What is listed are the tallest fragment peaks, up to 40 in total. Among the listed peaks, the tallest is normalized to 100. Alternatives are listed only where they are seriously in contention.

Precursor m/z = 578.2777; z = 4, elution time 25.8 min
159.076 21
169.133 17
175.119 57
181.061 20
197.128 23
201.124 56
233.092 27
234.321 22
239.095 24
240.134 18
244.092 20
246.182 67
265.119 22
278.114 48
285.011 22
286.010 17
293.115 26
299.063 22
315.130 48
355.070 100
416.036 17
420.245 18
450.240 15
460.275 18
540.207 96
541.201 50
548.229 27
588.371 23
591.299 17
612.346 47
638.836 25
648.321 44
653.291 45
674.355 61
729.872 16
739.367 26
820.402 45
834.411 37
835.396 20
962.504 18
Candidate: QDAQDLYEAGEKKWGTDEVK, probability 0.99
Mass error: +0.2 ppm; Share of listed intensity explained: 45%; Bonds covered: 10 of 19; Organism: Homo sapiens; Order not shown by the fragments: Q1-D2, Q4-L6, Y7-E8, G10-K12, T16-E18, V19-K20
Peak assignments: y2 +VK at 246.182; y5 +TDE at 591.299; y6 +G at 648.321; y7 +W at 834.411; y8 +K at 962.504; y11^2 +GEK at 638.836; y12^2 +A at 674.355; y14^2 +YE at 820.402; b2 +QD at 244.092; b3 +A at 315.130; y13-H2O^2 at 729.872; b5-H2O at 540.207; b6-H2O at 653.291; int GT at 159.076; int YE-CO at 265.119; int YE at 293.115

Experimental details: The sample analysed here came from Homo sapiens. The sample: material: lung tissue; clinical group: adjacent non-tumor lung; method: label-free LC-MS/MS, Q Exactive, basic reversed-phase fractionation; fraction: bRPLC fraction 03. Enzyme: trypsin. Peptides were fragmented with HCD.